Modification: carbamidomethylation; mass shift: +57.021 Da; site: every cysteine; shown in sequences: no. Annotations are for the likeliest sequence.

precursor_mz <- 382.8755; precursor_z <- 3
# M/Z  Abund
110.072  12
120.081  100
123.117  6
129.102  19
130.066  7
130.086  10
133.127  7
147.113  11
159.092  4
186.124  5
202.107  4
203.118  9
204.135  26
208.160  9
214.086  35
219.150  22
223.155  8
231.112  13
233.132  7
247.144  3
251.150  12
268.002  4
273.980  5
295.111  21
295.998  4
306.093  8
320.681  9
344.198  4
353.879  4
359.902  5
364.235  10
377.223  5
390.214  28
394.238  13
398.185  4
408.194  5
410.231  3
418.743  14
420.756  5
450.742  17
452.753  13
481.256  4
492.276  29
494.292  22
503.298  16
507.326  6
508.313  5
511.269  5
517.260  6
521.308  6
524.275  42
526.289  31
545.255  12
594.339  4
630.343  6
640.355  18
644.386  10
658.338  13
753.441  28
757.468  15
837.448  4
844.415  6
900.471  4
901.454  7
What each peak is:
147.113  y1
204.135  y2
390.214  y3
503.298  y4
640.355  y5
320.681  y5++
753.441  y6
377.223  y6++
900.471  y7
450.742  y7++
524.275  y8++
247.144  b2
129.102  y1-H2O
130.086  y1-NH3
186.124  y2-H2O
418.743  y7-CH4SO++
492.276  y8-CH4SO++
219.150  a2
223.155  int. LH-CO
251.150  int. LH
295.111  int. FM(ox)
364.235  int. LHI
398.185  int. M(ox)LH
408.194  int. FM(ox)L
511.269  int. M(ox)LHI
545.255  int. FM(ox)LH
110.072  imm. H
120.081  imm. F
159.092  imm. W
Ranked matches:
* VFM(ox)LHIWGK - 99%
Molecular formula: C56H83N13O11S
Explained intensity: 62%
Backbone bonds with an ion: 8 of 8
From protein: Protein transport protein Sec61 subunit beta (SEC61B, P60468)
Residues: 84-92

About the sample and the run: organism=Homo sapiens. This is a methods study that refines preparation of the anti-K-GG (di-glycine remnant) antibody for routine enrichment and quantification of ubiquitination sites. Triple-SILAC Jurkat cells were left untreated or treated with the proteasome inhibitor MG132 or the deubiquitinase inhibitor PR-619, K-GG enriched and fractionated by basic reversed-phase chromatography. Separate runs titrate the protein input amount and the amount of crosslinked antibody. Conditions of this sample: strain: Jurkat; extract: K-GG peptide immunoprecipitation; method: SILAC triple labelling (light/medium/heavy), basic reversed-phase fractionation; fraction: basic reversed-phase fraction 8. Fragmentation used: HCD.